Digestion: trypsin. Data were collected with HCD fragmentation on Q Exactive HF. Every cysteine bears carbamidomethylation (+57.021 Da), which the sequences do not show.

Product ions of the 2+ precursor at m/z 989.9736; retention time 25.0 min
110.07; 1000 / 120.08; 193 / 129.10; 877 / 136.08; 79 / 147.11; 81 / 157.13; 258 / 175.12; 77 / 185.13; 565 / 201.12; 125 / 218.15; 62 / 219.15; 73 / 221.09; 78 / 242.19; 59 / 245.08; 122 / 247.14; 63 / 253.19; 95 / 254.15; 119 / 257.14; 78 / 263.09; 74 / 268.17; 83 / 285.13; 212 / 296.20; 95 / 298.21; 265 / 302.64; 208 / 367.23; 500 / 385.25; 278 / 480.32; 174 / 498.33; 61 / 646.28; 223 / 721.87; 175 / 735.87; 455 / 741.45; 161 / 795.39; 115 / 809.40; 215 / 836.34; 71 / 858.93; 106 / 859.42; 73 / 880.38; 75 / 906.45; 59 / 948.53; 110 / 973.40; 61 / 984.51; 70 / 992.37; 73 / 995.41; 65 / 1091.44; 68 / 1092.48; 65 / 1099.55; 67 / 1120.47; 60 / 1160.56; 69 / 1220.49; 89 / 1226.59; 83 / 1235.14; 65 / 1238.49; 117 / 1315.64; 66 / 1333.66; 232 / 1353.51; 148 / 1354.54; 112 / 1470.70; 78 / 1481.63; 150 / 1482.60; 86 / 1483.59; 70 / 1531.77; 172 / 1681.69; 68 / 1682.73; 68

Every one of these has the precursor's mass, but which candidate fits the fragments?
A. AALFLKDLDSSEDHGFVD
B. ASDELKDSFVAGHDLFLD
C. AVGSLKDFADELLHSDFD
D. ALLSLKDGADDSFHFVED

Answer: D

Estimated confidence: 99%
Peak labels:
m/z 110.07: immonium H
m/z 120.08: immonium F
m/z 157.13: a2
m/z 185.13: b2
m/z 201.12: internal LS
m/z 219.15: internal FV-CO
m/z 242.19: internal LK
m/z 245.08: y2-H2O
m/z 247.14: internal FV
m/z 257.14: internal FH-CO
m/z 263.09: y2
m/z 285.13: internal FH
m/z 298.21: b3
m/z 367.23: b4-H2O
m/z 385.25: b4
m/z 480.32: b5-H2O
m/z 498.33: b5
m/z 646.28: y5
m/z 735.87: b14^2+
m/z 741.45: b7
m/z 809.40: b15^2+
m/z 858.93: b16^2+
m/z 880.38: y7
m/z 995.41: y8
m/z 1099.55: b11
m/z 1220.49: y11-H2O
m/z 1238.49: y11
m/z 1315.64: b13-H2O
m/z 1333.66: b13
m/z 1353.51: y12
m/z 1470.70: b14
m/z 1481.63: y13